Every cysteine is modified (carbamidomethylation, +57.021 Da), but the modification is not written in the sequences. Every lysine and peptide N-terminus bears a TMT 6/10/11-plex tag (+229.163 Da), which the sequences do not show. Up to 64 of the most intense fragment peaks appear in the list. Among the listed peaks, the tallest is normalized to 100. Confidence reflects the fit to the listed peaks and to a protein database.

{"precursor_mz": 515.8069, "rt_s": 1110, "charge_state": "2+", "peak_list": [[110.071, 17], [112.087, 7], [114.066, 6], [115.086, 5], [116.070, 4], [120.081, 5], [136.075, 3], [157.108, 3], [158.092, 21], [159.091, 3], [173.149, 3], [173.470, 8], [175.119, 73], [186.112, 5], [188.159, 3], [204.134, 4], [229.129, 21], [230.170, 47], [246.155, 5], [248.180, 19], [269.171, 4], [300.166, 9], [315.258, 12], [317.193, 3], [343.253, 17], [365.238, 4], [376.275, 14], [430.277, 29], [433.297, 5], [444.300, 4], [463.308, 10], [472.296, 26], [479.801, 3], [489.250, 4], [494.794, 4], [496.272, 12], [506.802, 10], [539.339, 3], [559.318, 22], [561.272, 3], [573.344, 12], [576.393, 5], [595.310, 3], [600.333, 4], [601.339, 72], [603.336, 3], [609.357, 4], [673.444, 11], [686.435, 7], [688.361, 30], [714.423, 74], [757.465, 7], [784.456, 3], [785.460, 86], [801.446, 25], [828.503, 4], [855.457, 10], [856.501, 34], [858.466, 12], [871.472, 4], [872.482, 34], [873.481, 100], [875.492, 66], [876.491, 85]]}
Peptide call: LEELAAR
Probability: 0.50
Alternative assignments: IEELAAR - 0.50
I/L variants: identical fragment masses.
Fragment matches (top candidate):
y1	175.119
y2	246.155
y3	317.193
y4	430.277
y5	559.318
y6	688.361
b1	343.253
b2	472.296
b3	601.339
b4	714.423
b5	785.460
b6	856.501
y1-H2O	157.108
y1-NH3	158.092
y2-NH3	229.129
y3-NH3	300.166
a1	315.258
a2	444.300
a3	573.344
a5	757.465
a6	828.503
precursor-H2O(2+)	506.802
imm R-NH3	112.087
cleaved tag	230.170

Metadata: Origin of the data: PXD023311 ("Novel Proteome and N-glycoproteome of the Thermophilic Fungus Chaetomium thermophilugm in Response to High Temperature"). Origin (species): Thermochaetoides thermophila. Sample conditions: strain: CGMCC 3.17990; material: mycelium; medium: CCM medium; time: 3 days growth; temperature: 30, 50 and 55 °C mixed in one TMT set; fraction: 13. Protein digestion was performed with trypsin. For these measurements the instrument was Q Exactive Plus and fragmentation was done by HCD.